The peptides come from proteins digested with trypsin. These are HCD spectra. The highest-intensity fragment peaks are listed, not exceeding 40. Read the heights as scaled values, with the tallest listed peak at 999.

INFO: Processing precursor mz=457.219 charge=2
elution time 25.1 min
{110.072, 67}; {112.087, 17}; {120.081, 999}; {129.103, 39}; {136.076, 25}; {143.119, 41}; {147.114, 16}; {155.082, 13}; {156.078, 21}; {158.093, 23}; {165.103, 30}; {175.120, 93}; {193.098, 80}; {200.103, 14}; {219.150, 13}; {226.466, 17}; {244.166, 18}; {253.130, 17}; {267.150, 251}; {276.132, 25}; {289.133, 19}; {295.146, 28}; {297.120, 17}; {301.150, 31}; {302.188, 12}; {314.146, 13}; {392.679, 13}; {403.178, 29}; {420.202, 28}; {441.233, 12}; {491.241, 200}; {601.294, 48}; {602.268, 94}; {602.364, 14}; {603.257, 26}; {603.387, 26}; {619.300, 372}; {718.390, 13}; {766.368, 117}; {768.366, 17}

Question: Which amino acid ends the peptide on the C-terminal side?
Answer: Arginine, symbol R.

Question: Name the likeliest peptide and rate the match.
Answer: FFQANMR [0.99]

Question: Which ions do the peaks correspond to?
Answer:
- 112.09: imm R-NH3
- 120.08: imm F
- 158.09: y1-NH3
- 175.12: y1
- 200.10: internal QA
- 267.15: a2
- 276.13: internal FQ
- 289.13: y2-NH3
- 295.15: b2
- 314.15: internal QAN
- 403.18: y3-NH3
- 420.20: y3
- 491.24: y4
- 602.27: y5-NH3
- 619.30: y5
- 766.37: y6